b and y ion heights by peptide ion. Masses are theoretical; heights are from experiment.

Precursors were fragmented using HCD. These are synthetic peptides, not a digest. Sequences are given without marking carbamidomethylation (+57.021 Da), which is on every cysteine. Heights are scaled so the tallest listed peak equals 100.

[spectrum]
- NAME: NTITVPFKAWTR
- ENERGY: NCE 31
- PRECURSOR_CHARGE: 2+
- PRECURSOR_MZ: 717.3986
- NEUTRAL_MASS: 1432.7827
ProductMz,intensity,assignment
175.12,2,y1
216.10,20,b2
276.17,1,y2
329.18,7,b3
430.23,10,b4
453.25,11,y7²⁺
462.25,2,y3
502.79,3,y8²⁺
529.30,1,b5
533.28,3,y4
553.31,2,y9²⁺
609.85,7,y10²⁺
630.34,1,b11²⁺
660.38,3,y11²⁺
661.38,2,y5
808.45,3,y6
905.50,100,y7
972.55,1,b9
1004.57,14,y8
1105.62,35,y9
1218.70,8,y10
1319.75,1,y11

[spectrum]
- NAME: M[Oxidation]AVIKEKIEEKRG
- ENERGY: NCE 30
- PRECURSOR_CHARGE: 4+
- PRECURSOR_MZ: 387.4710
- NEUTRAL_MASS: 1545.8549
ProductMz,intensity,assignment
180.62,11,y3²⁺
219.08,10,b2
232.14,23,y2
245.14,59,y4²⁺
287.17,2,y7³⁺
309.66,9,y5²⁺
318.15,12,b3
330.19,4,y8³⁺
360.24,66,y3
366.21,39,y6²⁺
372.88,14,y9³⁺
410.58,37,y10³⁺
430.25,49,y7²⁺
443.60,27,y11³⁺
465.28,12,b8²⁺
467.28,43,y12³⁺
489.28,58,y4
494.77,65,y8²⁺
558.82,100,y9²⁺
559.33,54,b5
615.36,54,y10²⁺
618.32,91,y5
664.90,4,y11²⁺
731.40,45,y6
859.50,20,y7
988.54,12,y8

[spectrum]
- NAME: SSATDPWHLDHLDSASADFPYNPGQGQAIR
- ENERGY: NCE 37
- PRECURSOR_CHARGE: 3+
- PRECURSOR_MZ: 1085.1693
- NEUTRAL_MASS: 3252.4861
ProductMz,intensity,assignment
175.07,9,b2
175.12,14,y1
246.11,5,b3
288.20,2,y2
347.16,4,b4
359.24,4,y3
413.73,10,y8²⁺
462.18,7,b5
487.30,3,y4
544.32,14,y5
600.81,3,y11²⁺
624.28,5,b11²⁺
672.38,6,y6
674.34,3,y12²⁺
680.82,3,b12²⁺
729.40,12,y7
738.33,11,b13²⁺
745.32,2,b7
781.85,6,b14²⁺
817.37,5,b15²⁺
826.45,100,y8
860.88,3,b16²⁺
882.37,6,b8
940.50,31,y9
953.91,9,b18²⁺
995.46,5,b9
1103.56,20,y10
1110.49,8,b10
1200.61,74,y11
1247.54,6,b11
1347.68,18,y12
1360.63,3,b12
1462.71,7,y13
1533.74,4,y14
1620.78,4,y15
1791.79,2,b17

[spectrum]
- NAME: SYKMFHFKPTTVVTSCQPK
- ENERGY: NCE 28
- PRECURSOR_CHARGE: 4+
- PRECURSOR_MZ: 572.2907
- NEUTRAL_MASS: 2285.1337
ProductMz,intensity,assignment
147.11,11,y1
244.17,11,y2
360.67,11,y6²⁺
471.22,7,b7²⁺
489.92,10,b12³⁺
522.94,5,b13³⁺
532.25,20,y4
535.27,5,b8²⁺
556.63,4,b14³⁺
609.31,7,y11²⁺
619.29,47,y5
657.31,5,b5
684.84,26,b11²⁺
720.33,100,y6
734.38,67,b12²⁺
783.91,14,b13²⁺
794.37,11,b6
819.40,32,y7
918.47,5,y8
941.43,6,b7

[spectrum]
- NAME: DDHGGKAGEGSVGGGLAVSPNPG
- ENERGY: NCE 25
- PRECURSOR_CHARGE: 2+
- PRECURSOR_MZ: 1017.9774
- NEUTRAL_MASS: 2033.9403
ProductMz,intensity,assignment
173.09,28,y2
287.14,7,y3
368.12,7,b3
384.19,81,y4
425.14,2,b4
471.22,74,y5
482.16,2,b5
570.29,6,y6
610.26,6,b6
641.33,8,y7
681.30,5,b7
697.82,7,b16²⁺
733.34,17,b17²⁺
782.87,23,b18²⁺
811.43,3,y9
826.39,30,b19²⁺
834.42,3,y20²⁺
867.36,8,b9
868.45,3,y10
874.91,9,b20²⁺
902.95,16,y21²⁺
925.47,9,y11
931.93,100,b21²⁺
960.46,12,y22²⁺
980.46,8,b22²⁺
1011.41,4,b11
1024.54,2,y12
1110.48,13,b12
1167.50,3,b13
1168.60,3,y14
1224.52,3,b14
1354.66,2,y16
1394.63,7,b16
1465.67,5,b17
1564.73,9,b18
1651.77,3,b19

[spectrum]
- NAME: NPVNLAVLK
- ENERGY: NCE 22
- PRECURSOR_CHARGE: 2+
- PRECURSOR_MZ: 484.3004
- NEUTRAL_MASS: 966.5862
ProductMz,intensity,assignment
147.11,11,y1
212.10,14,b2
260.20,11,y2
311.17,16,b3
329.22,1,y6²⁺
359.27,9,y3
378.75,9,y7²⁺
425.21,3,b4
427.28,100,y8²⁺
430.30,15,y4
538.30,2,b5
543.39,9,y5
609.34,3,b6
657.43,46,y6
708.40,4,b7
756.50,26,y7
821.49,2,b8
853.55,4,y8

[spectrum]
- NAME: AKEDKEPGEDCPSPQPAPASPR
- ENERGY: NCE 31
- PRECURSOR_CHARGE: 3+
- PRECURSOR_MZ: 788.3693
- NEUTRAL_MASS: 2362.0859
ProductMz,intensity,assignment
175.12,2,y1
200.14,5,b2
264.15,6,y5²⁺
272.17,4,y2
329.18,3,b3
348.20,7,y7²⁺
359.20,2,y3
412.22,1,y8²⁺
430.24,1,y4
444.21,1,b4
460.75,21,y9²⁺
504.27,1,y10²⁺
527.29,21,y5
550.25,3,b10²⁺
552.79,10,y11²⁺
572.30,4,b5
598.33,5,y6
630.26,10,b11²⁺
632.81,2,y12²⁺
678.79,5,b12²⁺
695.38,100,y7
701.35,12,b6
722.31,15,b13²⁺
770.83,4,b14²⁺
783.35,2,y15²⁺
798.40,2,b7
823.44,6,y8
831.88,13,y16²⁺
834.86,15,b15²⁺
918.91,3,b17²⁺
920.49,56,y9
984.46,3,b9
1007.53,6,y10
1099.49,6,b10
1104.58,12,y11
1259.52,12,b11
1443.61,11,b13
1668.72,2,b15

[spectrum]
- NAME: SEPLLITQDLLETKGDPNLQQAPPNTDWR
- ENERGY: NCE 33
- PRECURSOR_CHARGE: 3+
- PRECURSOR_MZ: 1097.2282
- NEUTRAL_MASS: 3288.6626
ProductMz,intensity,assignment
175.12,8,y1
217.08,11,b2
314.13,15,b3
361.20,59,y2
427.22,18,b4
443.21,11,y7²⁺
476.23,2,y3
540.30,22,b5
577.27,3,y4
653.39,7,b6
691.32,2,y5
754.43,1,b7
768.88,2,y13²⁺
788.37,11,y6
885.42,100,y7
918.95,4,y16²⁺
956.46,28,y8
969.48,4,y17²⁺
1034.00,3,y18²⁺
1084.52,13,y9
1090.54,3,y19²⁺
1147.08,4,y20²⁺
1204.60,3,y21²⁺
1212.58,11,y10
1268.62,3,y22²⁺
1319.15,11,y23²⁺
1325.66,4,y11
1375.69,7,y24²⁺
1432.23,5,y25²⁺
1439.70,2,y12
1536.76,25,y13
1537.30,2,y27²⁺
1651.78,2,y14
1708.80,6,y15
1753.92,3,b16
1937.95,2,y17

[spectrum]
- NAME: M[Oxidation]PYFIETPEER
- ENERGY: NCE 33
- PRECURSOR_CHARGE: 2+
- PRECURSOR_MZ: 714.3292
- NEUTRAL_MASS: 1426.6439
ProductMz,intensity,assignment
175.12,21,y1
245.10,34,b2
304.16,32,y2
408.16,33,b3
433.20,2,y3
510.75,1,y8²⁺
530.26,42,y4
555.23,13,b4
592.29,1,y9²⁺
631.30,60,y5
640.81,6,y10²⁺
668.31,4,b5
760.35,88,y6
797.35,2,b6
873.43,94,y7
898.40,1,b7
1020.50,100,y8
1183.56,39,y9
1280.62,14,y10

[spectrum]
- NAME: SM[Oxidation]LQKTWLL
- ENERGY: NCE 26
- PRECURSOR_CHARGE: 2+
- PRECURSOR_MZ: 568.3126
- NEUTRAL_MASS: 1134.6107
ProductMz,intensity,assignment
132.10,39,y1
235.07,74,b2
245.19,61,y2
348.16,21,b3
431.27,4,y3
446.22,40,b7²⁺
476.22,17,b4
502.77,31,b8²⁺
524.80,4,y8²⁺
532.31,5,y4
604.31,8,b5
660.41,24,y5
705.36,29,b6
788.47,31,y6
891.44,100,b7
901.55,77,y7
1004.52,51,b8

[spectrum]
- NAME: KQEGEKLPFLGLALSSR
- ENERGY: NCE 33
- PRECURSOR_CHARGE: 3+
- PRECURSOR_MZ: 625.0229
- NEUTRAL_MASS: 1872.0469
ProductMz,intensity,assignment
175.12,9,y1
257.16,5,b2
262.15,5,y2
323.70,1,y6²⁺
349.18,14,y3
350.68,1,b6²⁺
386.20,5,b3
407.23,8,b7²⁺
408.75,1,y8²⁺
443.22,2,b4
455.75,6,b8²⁺
462.27,25,y4
529.29,13,b9²⁺
530.81,19,y10²⁺
533.30,50,y5
572.27,7,b5
585.83,8,b10²⁺
587.35,3,y11²⁺
614.34,5,b11²⁺
646.39,17,y6
670.88,2,b12²⁺
700.36,13,b6
703.41,100,y7
706.40,2,b13²⁺
744.43,1,y14²⁺
808.95,4,y15²⁺
813.45,17,b7
816.49,40,y8
872.98,4,y16²⁺
910.50,1,b8
963.56,14,y9
1057.57,2,b9
1060.61,37,y10
1170.65,1,b10
1173.70,3,y11
1227.67,1,b11
1301.79,1,y12

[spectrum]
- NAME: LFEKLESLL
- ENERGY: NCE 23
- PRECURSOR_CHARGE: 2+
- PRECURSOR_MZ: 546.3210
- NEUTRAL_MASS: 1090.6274
ProductMz,intensity,assignment
132.10,55,y1
245.19,14,y2
261.16,42,b2
332.22,7,y3
380.72,1,b6²⁺
390.20,5,b3
424.23,8,b7²⁺
461.26,2,y4
480.77,19,b8²⁺
489.78,7,y8²⁺
518.30,3,b4
574.34,2,y5
631.38,5,b5
702.44,12,y6
760.42,21,b6
831.48,100,y7
847.46,58,b7
960.54,77,b8
978.55,27,y8

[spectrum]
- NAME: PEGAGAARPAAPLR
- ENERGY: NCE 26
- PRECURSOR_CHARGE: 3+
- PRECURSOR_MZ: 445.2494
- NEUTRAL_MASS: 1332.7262
ProductMz,intensity,assignment
175.12,3,y1
227.10,16,b2
284.12,3,b3
288.20,1,y2
312.70,1,y6²⁺
355.16,2,b4
355.68,3,b8²⁺
390.75,1,y7²⁺
426.26,1,y8²⁺
456.29,1,y4
461.78,1,y9²⁺
475.25,1,b11²⁺
490.29,11,y10²⁺
523.77,1,b12²⁺
525.81,6,y11²⁺
554.32,100,y12²⁺
580.31,1,b13²⁺
618.84,66,y13²⁺
624.38,4,y6